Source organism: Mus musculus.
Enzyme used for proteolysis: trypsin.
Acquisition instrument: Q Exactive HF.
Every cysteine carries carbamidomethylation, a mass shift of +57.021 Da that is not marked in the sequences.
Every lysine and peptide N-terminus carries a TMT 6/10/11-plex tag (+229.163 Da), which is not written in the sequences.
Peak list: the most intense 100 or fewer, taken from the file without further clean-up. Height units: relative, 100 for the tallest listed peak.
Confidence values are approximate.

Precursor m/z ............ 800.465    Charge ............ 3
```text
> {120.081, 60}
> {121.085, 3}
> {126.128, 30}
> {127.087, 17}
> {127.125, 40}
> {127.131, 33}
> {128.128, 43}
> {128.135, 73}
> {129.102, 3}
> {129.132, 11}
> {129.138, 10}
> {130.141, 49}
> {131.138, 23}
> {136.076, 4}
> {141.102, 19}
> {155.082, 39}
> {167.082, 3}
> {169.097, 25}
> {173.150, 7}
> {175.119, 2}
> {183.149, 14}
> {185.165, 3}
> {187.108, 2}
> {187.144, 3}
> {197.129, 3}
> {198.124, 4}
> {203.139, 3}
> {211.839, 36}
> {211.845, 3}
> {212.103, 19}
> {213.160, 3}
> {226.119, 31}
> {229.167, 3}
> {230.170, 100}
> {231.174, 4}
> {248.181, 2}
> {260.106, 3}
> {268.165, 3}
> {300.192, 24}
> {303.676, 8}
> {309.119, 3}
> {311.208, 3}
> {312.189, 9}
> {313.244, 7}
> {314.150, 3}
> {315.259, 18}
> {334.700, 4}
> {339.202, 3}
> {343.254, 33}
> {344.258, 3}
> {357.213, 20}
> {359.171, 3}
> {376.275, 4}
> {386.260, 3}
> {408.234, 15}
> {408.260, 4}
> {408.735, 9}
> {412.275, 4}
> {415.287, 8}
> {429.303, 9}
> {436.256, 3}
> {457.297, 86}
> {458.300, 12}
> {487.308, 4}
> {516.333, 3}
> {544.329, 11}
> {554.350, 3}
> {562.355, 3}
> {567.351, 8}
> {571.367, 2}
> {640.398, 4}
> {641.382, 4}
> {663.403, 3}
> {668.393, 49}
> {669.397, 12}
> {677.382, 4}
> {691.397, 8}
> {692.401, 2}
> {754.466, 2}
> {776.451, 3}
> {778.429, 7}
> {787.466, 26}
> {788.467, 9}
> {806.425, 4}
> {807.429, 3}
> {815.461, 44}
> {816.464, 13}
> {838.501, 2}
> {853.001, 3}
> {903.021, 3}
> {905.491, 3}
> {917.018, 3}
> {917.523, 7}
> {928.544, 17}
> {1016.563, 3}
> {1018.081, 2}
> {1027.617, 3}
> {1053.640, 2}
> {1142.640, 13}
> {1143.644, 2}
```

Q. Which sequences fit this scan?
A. LNPNFLVDFGKEPLGPAL, 99%

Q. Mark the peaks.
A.
203.139,y2
300.192,y3
357.213,y4
567.351,y6
343.254,b1
457.297,b2
554.350,b3
668.393,b4
815.461,b5
928.544,b6
1027.617,b7
1142.640,b8
917.018,b12++
339.202,y4-H2O
315.259,a1
429.303,a2
640.398,a4
787.466,a5
127.087,internal GP-CO
141.102,internal PA-CO
155.082,internal GP
169.097,internal PA
185.165,internal LV-CO
212.103,internal NP
213.160,internal LV
226.119,internal GPA
268.165,internal PLG
359.171,internal PNF
415.287,internal GK
436.256,internal PLGPA
487.308,internal KE
544.329,internal GKE
562.355,internal FGK
641.382,internal GKEP
677.382,internal DFGK
691.397,internal FGKE
120.081,immonium F
230.170,intact tag
126.128,reporter ion
127.125,reporter ion
127.131,reporter ion
128.128,reporter ion
128.135,reporter ion
129.132,reporter ion
129.138,reporter ion
130.141,reporter ion
131.138,reporter ion
121.085,immonium F M+1
231.174,intact tag M+1
344.258,b1 M+1
458.300,b2 M+1
669.397,b4 M+1
692.401,internal FGKE M+1
788.467,a5 M+1
816.464,b5 M+1
1143.644,b8 M+1

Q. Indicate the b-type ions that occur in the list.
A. b1, b2, b3, b4, b5, b6, b7, b8 and b12.

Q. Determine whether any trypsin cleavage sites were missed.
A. 1 altogether: after K11.

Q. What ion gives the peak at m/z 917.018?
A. That peak, m/z 917.018, is b12++: the first 12 residues (LNPNFLVDFGKE), charge 2+.

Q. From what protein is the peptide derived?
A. Selenium-binding protein 2 (Selenbp2, Q63836), residues 438 to 455; the same sequence is also encoded elsewhere (other genes: 1).